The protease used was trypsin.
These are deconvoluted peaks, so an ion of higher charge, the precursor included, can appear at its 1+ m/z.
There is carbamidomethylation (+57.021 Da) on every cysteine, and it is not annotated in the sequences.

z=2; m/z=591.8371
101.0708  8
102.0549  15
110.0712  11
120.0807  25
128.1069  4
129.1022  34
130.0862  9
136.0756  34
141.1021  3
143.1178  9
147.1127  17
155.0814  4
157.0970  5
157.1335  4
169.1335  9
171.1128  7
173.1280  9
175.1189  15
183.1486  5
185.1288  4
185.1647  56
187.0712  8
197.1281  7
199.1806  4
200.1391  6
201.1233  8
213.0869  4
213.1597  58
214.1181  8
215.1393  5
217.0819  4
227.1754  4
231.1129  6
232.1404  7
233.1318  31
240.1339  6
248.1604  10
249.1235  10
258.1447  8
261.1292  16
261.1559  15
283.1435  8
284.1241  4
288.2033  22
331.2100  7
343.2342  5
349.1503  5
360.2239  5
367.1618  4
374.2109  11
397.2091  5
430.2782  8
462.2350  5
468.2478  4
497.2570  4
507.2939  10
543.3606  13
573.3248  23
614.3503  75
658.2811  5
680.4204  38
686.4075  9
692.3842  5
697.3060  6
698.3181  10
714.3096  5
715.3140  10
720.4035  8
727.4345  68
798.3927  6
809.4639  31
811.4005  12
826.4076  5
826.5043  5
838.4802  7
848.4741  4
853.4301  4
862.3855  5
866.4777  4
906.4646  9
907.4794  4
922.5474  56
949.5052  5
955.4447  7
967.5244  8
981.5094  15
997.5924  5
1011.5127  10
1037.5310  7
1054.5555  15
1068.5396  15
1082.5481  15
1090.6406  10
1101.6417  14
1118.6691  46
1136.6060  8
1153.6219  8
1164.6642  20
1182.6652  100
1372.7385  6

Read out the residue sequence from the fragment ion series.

The precursor is at m/z 591.8371, its charge is 2+, and its neutral mass is 1181.660 Da.

Here is the y series, read from the C-terminus and starting from water plus a proton (19.018):
y1 175.1189: +156.1011 = R
y2 232.1404: +57.0215 = G
y3 331.2100: +99.0696 = V
y4 430.2782: +99.0682 = V
y5 543.3606: +113.0824 = L/I
y6 680.4204: +137.0598 = H
y7 809.4639: +129.0435 = E
y8 922.5474: +113.0835 = L/I
Gap between the last y ion and the whole peptide (MH+): 260.12 = tentatively L/I + M(+15.99), or P + Y, order unknown

Starting from a proton (1.007), the b series reads from the N-terminus:
b2 261.1292: +260.1219 = tentatively L/I + M(+15.99), or P + Y, order unknown
b3 374.2109: +113.0817 = L/I

Putting the steps together: (260.1219 Da)LEHLVVGR. This is not a full sequence. Read L as L or I.

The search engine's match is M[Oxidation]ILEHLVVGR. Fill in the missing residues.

Gap 260.1219 -> M[Oxidation]I (260.119)
The peptide's calculated mass is 1181.659 Da.

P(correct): 0.99
What each peak is: {"imm E": 102.0549, "imm H": 110.0712, "y1+": 175.1189, "b2-CH4SO+": 197.1281, "y2+": 232.1404, "a2+": 233.1318, "b2+": 261.1292, "y3+": 331.2100, "b3+": 374.2109, "y4+": 430.2782, "y5+": 543.3606, "y6+": 680.4204, "y7+": 809.4639, "y8+": 922.5474, "parent+": 1182.6652}